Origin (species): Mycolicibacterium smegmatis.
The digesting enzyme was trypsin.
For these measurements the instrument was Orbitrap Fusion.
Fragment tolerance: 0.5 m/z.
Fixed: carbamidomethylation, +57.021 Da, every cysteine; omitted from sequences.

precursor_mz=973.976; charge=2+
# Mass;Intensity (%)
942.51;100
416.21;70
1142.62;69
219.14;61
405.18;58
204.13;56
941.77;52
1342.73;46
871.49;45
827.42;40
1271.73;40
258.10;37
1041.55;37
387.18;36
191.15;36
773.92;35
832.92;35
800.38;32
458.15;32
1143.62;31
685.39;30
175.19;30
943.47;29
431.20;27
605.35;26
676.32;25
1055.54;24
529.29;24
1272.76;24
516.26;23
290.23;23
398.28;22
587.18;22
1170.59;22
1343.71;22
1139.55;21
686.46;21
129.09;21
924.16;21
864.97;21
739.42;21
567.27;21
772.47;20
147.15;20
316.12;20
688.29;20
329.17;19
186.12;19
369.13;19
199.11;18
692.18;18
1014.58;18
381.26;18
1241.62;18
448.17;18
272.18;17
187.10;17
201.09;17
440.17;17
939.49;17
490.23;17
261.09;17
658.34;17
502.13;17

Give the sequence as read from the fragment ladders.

The precursor appears at m/z 973.976 with charge 2+; its neutral mass is 1945.937 Da.

The y ladder begins at 19.018 (water plus a proton) and is read from the C-terminus:
y1 147.15: +128.13 = K/Q
y2 204.13: +56.98 = G
y4 416.21: +212.08 = a gap that fits D + P, or L/I + V (order open)
y5 529.29: +113.08 = L/I
y6 685.39: +156.10 = R
y7 800.38: +114.99 = D
y8 871.49: +71.11 = A
y9 942.51: +71.02 = A
y10 1041.55: +99.04 = V
y11 1142.62: +101.07 = T
y12 1271.73: +129.11 = E
y13 1342.73: +71.00 = A
Remainder from the last y ion to MH+: 604.21 = unidentified residues

b ladder (N-terminus first), start = proton (1.007):
b2 219.14: +218.13 = a gap that fits A + F, or A + M(+15.99), or M + S (order open)
b3 290.23: +71.09 = A
b4 405.18: +114.95 = D
b6 605.35: +200.17 = a gap that fits A + E, or L/I + S, or T + V (order open)
b7 676.32: +70.97 = A

The steps fix (218.13 Da)AD(200.17 Da)AETVAADRL(212.08 Da)G(K/Q), where a mass stands for residues that they leave open. Any L could be I.

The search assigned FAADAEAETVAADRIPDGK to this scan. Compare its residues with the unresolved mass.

The gap of 218.13 is FA, calculated 218.106.
The gap of 200.17 is AE, calculated 200.080.
The gap of 212.08 is PD, calculated 212.080.
The peptide's calculated mass is 1945.938 Da.

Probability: 0.99
What each peak is:
y1-H2O+ 129.09
y1+ 147.15
y2-H2O+ 186.12
a2+ 191.15
b2-H2O+ 201.09
y2+ 204.13
b2+ 219.14
b3-H2O+ 272.18
b3+ 290.23
b4-H2O+ 387.18
y4-H2O+ 398.28
b4+ 405.18
y4+ 416.21
a5+ 448.17
b5-H2O+ 458.15
y5+ 529.29
b6-H2O+ 587.18
b6+ 605.35
b7-H2O+ 658.34
b7+ 676.32
y6+ 685.39
y7+ 800.38
y17++ 864.97
y8+ 871.49
y9+ 942.51
y9+ 13C 943.47
y10+ 1041.55
y11+ 1142.62
y11+ 13C 1143.62
y12+ 1271.73
y12+ 13C 1272.76
y13+ 1342.73
y13+ 13C 1343.71